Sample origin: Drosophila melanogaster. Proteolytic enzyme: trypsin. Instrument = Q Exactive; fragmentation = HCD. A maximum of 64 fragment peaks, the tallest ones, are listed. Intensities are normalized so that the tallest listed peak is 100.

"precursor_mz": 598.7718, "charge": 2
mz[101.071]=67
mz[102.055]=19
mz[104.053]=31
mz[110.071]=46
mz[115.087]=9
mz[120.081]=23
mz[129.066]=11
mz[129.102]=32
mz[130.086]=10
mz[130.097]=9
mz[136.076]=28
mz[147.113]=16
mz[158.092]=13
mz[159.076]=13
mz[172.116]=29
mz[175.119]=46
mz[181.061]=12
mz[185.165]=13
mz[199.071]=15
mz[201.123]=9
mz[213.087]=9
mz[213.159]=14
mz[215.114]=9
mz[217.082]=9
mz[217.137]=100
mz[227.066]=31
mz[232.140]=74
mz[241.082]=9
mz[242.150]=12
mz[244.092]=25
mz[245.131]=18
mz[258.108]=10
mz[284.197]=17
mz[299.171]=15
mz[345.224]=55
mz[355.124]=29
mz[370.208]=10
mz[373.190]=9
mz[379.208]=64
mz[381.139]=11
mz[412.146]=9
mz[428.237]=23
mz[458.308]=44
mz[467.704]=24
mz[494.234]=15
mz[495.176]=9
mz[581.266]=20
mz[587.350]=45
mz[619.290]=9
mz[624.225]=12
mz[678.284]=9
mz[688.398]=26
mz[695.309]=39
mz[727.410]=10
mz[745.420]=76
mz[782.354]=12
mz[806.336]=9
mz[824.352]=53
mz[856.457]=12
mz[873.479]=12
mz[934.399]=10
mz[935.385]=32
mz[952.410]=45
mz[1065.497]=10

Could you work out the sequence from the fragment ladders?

For the precursor at m/z 598.7718 in charge state 2+, the neutral mass is 1195.529 Da.

Starting from water plus a proton (19.018), the y series reads from the C-terminus:
y1 175.119: +156.101 = R
y2 232.140: +57.021 = G
y3 379.208: +147.068 = F
y4 494.234: +115.026 = D
y5 581.266: +87.032 = S
y6 695.309: +114.043 = N
y7 824.352: +129.043 = E
y8 952.410: +128.058 = Q
y9 1065.497: +113.087 = L/I
From: last y ion; to: whole peptide (MH+); difference: 131.04 = M

Take a proton (1.007) as the start and read the b series from the N-terminus:
b2 245.131: +244.124 = a mass that would fit F + P, or L/I + M
b3 373.190: +128.059 = Q

Result: MLQENSDFGR, 1195.529 Da (calculated). The mass differences alone cannot distinguish L from I.

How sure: almost certain, 99%
Peak assignments:
175.119	y1
232.140	y2
379.208	y3
494.234	y4
581.266	y5
695.309	y6
824.352	y7
952.410	y8
1065.497	y9
245.131	b2
373.190	b3
158.092	y1-NH3
215.114	y2-NH3
678.284	y6-NH3
806.336	y7-H2O
934.399	y8-H2O
935.385	y8-NH3
467.704	y8-H2O(2+)
217.137	a2
242.150	int(LQ)
244.092	int(EN)
258.108	int(QE)
101.071	imm Q
102.055	imm E
104.053	imm M
120.081	imm F